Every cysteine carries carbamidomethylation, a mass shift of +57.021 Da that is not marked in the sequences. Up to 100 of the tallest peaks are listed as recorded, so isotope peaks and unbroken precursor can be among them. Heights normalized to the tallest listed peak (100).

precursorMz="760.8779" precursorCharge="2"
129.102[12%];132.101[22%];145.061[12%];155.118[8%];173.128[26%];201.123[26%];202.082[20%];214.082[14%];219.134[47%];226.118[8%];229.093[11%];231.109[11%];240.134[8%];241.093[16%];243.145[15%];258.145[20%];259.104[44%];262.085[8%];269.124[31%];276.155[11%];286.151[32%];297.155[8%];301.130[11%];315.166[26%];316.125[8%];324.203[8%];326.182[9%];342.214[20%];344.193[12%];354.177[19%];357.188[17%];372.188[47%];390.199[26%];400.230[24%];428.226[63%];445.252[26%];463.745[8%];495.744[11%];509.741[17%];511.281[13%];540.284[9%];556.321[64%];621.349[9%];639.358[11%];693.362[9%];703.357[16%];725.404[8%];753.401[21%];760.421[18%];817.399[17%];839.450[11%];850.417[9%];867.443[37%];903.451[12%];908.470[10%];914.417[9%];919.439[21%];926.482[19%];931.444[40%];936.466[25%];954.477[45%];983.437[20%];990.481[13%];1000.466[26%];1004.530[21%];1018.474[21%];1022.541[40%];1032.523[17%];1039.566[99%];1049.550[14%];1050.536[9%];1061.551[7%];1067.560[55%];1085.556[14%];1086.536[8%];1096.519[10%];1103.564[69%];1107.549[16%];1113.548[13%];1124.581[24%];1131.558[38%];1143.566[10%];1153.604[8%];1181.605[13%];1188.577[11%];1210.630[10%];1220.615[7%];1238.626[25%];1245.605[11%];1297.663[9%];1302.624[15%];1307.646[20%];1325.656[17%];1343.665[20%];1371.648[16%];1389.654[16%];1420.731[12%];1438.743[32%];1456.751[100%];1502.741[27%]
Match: ERAAKM(ox)NNSLGGGSL (confidence 0.99)
Error: -0.0 ppm; Source protein: ATP synthase subunit alpha, mitochondrial (atp-1, Q9XXK1); Location: 335-349; Measured neutral mass: 1519.741 Da
Labelled peaks:
| m/z | ion |
|---|---|
| 132.10 | y1 |
| 201.12 | y2-H2O |
| 202.08 | int. GGS |
| 219.13 | y2 |
| 258.15 | y3-H2O |
| 259.10 | int. GGGS |
| 269.12 | b2-NH3 |
| 276.16 | y3 |
| 286.15 | b2 |
| 315.17 | y4-H2O |
| 316.13 | int. NNS |
| 357.19 | b3 |
| 372.19 | y5-H2O |
| 390.20 | y5 |
| 400.23 | a4 |
| 428.23 | b4 |
| 509.74 | b9(2+) |
| 556.32 | b5 |
| 639.36 | b6-CH4SO |
| 703.36 | b6 |
| 753.40 | b7-CH4SO |
| 817.40 | b7 |
| 867.44 | b8-CH4SO |
| 903.45 | a8 |
| 914.42 | b8-NH3 |
| 931.44 | b8 |
| 954.48 | b9-CH4SO |
| 990.48 | a9 |
| 1000.47 | b9-H2O |
| 1018.47 | b9 |
| 1067.56 | b10-CH4SO |
| 1103.56 | a10 |
| 1113.55 | b10-H2O |
| 1124.58 | b11-CH4SO |
| 1131.56 | b10 |
| 1181.61 | b12-CH4SO |
| 1188.58 | b11 |
| 1238.63 | b13-CH4SO |
| 1245.61 | b12 |
| 1302.62 | b13 |
| 1325.66 | b14-CH4SO |
| 1371.65 | b14-H2O |
| 1389.65 | b14 |

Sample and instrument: Organism: Caenorhabditis elegans. The peptides come from proteins digested with chymotrypsin.